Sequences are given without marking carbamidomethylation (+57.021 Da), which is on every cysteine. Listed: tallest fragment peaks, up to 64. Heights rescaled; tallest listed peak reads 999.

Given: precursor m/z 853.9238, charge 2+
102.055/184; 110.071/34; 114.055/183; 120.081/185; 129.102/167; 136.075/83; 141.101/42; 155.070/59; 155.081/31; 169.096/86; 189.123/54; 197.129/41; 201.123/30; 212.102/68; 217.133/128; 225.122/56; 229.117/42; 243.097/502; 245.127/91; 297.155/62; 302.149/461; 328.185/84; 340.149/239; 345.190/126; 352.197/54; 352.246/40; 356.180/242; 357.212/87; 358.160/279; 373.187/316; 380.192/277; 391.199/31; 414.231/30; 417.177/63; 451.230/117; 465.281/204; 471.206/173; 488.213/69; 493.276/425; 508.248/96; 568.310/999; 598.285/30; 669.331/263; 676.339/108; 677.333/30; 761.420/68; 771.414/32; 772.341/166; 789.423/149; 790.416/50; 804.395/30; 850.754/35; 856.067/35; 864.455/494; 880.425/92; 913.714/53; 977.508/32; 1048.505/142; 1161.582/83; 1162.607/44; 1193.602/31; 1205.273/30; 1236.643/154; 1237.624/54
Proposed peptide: [+42.0106]-AELDPFGAPAGAPGGPALG [99%]
PTMs: acetylation on the N-terminus
Calculated mass: 1705.8312 Da
Explained intensity: 67%
Cleavages seen: 10 of 18
From protein: Clathrin light chain A (Clta, O08585)
Residues: 2-20
Order taken from the database: P5-G7, P9-A12, P13-G14, P16-A17, L18-G19
Assignments: imm(E) (102.06); b1 (114.06); imm(F) (120.08); y2 (189.12); int PGG (212.10); b2 (243.10); int GAPA (297.16); int PFG (302.15); a3 (328.19); int ELD-H2O (340.15); b3 (356.18); y4 (357.21); int ELD (358.16); int PFGA (373.19); int PGGPA (380.19); y5 (414.23); int DPFG (417.18); int PAGAPG (451.23); b4 (471.21); int PGGPAL (493.28); y7 (568.31); b7 (772.34); y11 (864.46); y15 (1236.64)

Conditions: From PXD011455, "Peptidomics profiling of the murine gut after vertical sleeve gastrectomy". This sample is of Mus musculus origin. The sample: extract: 80% acetonitrile supernatant, HLB solid phase extraction, reduced and alkylated peptides. Protease digestion: not performed. Spectra were acquired on Q Exactive.